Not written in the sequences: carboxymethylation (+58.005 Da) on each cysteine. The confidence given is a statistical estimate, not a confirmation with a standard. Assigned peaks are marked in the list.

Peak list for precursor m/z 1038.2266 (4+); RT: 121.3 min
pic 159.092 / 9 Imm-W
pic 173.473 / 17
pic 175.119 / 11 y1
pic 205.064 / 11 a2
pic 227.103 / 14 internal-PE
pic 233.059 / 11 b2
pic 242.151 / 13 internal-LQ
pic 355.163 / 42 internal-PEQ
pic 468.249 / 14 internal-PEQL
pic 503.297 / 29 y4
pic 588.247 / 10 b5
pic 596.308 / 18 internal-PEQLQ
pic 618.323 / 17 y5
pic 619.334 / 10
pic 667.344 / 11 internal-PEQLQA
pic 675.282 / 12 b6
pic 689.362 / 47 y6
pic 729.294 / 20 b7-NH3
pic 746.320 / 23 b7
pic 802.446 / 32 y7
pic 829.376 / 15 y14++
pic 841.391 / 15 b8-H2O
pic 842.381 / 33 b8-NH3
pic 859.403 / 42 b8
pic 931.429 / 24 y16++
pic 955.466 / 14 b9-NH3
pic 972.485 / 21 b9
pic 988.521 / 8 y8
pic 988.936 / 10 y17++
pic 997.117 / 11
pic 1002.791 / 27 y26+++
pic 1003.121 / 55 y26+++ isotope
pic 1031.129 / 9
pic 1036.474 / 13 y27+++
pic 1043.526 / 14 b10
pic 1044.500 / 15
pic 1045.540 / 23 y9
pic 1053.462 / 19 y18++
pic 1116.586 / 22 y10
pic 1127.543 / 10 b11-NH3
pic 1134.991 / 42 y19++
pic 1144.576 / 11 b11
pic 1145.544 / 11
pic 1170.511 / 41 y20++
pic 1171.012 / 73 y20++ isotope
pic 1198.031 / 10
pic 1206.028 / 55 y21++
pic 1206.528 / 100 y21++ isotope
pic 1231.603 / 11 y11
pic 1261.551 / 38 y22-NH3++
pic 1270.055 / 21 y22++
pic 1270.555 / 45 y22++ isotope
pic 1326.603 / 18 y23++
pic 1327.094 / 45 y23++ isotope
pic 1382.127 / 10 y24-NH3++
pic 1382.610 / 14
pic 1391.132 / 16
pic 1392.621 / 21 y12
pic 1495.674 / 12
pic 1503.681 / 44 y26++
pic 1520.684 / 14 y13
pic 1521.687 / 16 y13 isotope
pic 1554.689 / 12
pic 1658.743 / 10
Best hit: ACLQNSAIIATPEQLQAAYEDGFHQCDAGWLADQTVR
ID confidence: 0.99
Alternative assignments: -
Chemical formula: C178H269N49O62S2 | Matched intensity: 90% | Bond coverage: 28 of 36 | Order taken from the database: A1-C2, L3-N5, P12-Q14, G22-F23, Q34-V36

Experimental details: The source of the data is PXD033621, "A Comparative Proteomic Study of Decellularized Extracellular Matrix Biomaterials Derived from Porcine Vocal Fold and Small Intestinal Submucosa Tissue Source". Sample source (organism): Sus scrofa. Conditions of this sample: material: vocal fold; treatment: decellularized. The protease here was trypsin. MS/MS acquired on Orbitrap Fusion.